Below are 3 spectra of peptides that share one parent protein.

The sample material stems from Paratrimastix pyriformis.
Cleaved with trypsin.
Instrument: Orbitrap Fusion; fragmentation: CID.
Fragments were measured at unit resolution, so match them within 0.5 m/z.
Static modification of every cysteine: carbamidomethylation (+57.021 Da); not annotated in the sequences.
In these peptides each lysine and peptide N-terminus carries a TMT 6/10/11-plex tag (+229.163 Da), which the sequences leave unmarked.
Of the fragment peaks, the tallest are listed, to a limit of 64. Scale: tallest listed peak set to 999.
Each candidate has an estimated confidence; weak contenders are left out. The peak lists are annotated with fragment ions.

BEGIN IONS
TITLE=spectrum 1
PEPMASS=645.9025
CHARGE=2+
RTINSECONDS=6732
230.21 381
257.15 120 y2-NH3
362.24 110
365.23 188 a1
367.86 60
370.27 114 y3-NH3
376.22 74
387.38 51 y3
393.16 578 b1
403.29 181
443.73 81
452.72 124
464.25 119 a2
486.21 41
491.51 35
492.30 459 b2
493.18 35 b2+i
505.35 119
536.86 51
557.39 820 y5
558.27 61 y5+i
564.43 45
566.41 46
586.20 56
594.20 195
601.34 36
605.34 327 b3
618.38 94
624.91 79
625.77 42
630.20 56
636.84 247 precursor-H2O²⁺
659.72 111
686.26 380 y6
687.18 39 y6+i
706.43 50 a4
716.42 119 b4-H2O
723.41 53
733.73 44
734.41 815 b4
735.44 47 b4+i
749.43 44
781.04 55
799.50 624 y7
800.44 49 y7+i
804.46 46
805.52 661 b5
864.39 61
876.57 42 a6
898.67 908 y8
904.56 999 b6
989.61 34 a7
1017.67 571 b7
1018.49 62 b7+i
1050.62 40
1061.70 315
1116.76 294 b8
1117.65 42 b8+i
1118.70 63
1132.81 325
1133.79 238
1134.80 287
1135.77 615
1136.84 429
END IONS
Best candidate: YVIEAVIVR
How sure: high

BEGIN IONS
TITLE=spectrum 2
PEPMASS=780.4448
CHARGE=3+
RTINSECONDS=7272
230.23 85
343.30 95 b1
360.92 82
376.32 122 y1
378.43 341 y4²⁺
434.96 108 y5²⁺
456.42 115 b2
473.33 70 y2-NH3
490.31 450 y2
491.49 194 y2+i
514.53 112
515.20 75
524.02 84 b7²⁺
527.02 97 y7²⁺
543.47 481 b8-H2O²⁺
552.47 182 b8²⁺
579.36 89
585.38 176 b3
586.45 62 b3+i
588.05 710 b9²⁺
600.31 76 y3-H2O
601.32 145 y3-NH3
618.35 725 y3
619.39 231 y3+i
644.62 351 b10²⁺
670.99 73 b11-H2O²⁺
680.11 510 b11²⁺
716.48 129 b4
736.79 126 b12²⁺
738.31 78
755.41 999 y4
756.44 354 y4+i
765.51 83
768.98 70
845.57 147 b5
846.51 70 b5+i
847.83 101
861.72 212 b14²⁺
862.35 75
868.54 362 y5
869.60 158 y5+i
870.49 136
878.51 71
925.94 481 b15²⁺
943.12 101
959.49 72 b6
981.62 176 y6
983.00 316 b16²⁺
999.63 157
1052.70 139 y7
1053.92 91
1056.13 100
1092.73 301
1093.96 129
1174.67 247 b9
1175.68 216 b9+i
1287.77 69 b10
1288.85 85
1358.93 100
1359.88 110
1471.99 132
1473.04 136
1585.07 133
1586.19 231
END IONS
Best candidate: LIEMENSGALALLHQNK
How sure: high

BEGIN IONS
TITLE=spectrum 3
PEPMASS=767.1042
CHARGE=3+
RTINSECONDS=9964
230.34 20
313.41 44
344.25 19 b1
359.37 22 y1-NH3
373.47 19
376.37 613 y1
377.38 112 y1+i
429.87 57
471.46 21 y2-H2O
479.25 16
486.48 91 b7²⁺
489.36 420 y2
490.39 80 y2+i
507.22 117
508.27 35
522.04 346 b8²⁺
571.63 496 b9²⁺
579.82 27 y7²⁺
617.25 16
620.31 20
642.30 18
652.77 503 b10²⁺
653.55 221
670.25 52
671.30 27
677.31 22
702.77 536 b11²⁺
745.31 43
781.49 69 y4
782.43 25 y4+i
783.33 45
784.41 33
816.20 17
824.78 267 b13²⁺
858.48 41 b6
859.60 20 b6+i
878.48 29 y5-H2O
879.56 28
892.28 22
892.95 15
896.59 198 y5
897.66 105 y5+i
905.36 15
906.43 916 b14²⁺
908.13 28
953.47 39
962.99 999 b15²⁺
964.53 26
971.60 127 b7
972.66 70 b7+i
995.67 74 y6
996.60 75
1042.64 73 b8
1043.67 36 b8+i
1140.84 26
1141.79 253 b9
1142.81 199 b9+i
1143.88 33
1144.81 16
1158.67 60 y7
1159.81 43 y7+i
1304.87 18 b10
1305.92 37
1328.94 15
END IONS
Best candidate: NTTAQLIAVYVDEYLK
How sure: high

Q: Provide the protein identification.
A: Cullin 1 (PAPYR_2292, A0ABQ8UQZ9).

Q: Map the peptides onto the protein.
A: LIEMENSGALALLHQNK (317-333), NTTAQLIAVYVDEYLK (430-445), YVIEAVIVR (724-732).

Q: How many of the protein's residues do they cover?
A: 5% coverage, from 42 of 790 residues.